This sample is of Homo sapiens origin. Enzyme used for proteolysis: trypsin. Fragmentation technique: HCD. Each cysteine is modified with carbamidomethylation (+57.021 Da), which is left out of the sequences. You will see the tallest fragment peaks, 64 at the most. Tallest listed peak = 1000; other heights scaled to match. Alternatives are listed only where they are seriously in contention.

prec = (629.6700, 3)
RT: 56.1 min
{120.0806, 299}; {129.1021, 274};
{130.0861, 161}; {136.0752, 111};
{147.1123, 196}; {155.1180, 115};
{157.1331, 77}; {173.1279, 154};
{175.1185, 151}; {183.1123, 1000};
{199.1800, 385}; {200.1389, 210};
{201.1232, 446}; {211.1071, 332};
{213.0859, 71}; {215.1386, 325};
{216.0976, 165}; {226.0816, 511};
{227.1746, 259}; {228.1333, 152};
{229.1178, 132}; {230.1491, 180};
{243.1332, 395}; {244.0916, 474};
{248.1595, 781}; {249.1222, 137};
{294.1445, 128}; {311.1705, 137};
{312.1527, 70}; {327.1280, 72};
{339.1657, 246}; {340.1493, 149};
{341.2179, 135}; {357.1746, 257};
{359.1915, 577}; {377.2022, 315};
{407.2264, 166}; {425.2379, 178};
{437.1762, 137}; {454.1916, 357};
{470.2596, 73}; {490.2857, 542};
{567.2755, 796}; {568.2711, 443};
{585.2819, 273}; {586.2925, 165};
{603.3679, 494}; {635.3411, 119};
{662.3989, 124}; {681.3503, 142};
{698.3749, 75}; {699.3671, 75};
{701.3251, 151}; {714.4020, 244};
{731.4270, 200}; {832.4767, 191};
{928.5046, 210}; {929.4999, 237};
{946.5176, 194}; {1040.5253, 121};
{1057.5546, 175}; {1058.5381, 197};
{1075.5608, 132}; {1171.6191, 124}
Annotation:
* 147.1123 = y1 +K
* 248.1595 = y2 +T
* 377.2022 = y3 +E
* 490.2857 = y4 +L
* 603.3679 = y5 +L
* 731.4270 = y6 +Q
* 832.4767 = y7 +T
* 946.5176 = y8 +N
* 1075.5608 = y9 +E
* 229.1178 = b2 +EV
* 585.2819 = b5 +ENL
* 698.3749 = b6 +I
* 129.1021 = y1-H2O
* 130.0861 = y1-NH3
* 230.1491 = y2-H2O
* 359.1915 = y3-H2O
* 714.4020 = y6-NH3
* 928.5046 = y8-H2O
* 929.4999 = y8-NH3
* 1057.5546 = y9-H2O
* 1058.5381 = y9-NH3
* 1171.6191 = y10-NH3
* 211.1071 = b2-H2O
* 340.1493 = b3-H2O
* 454.1916 = b4-H2O
* 567.2755 = b5-H2O
* 681.3503 = b6-NH3
* 201.1232 = a2
* 199.1800 = LI-CO internal
* 200.1389 = NL-CO internal
* 215.1386 = LE-CO internal
* 216.0976 = NT internal
* 226.0816 = EN-H2O internal
* 227.1746 = LI internal
* 228.1333 = NL internal
* 243.1332 = LE internal
* 244.0916 = EN internal
* 339.1657 = ENL-H2O internal
* 341.2179 = NLI internal
* 357.1746 = ENL internal
* 470.2596 = ENLI internal
Top hit: EVENLILENTQLLETK isolated at M+1
Estimated confidence: fairly confident, 90%
Modifications: none
Calculated monoisotopic mass: 1885.0044 Da
Bonds covered: 12 of 15
Protein match: C-Jun-amino-terminal kinase-interacting protein 4 (SPAG9, O60271)
Protein positions: 409-424
Organism: Homo sapiens
Neutral mass: 1885.988 Da (M+1 peak)
Order not shown by the fragments: E1-V2, E3-L5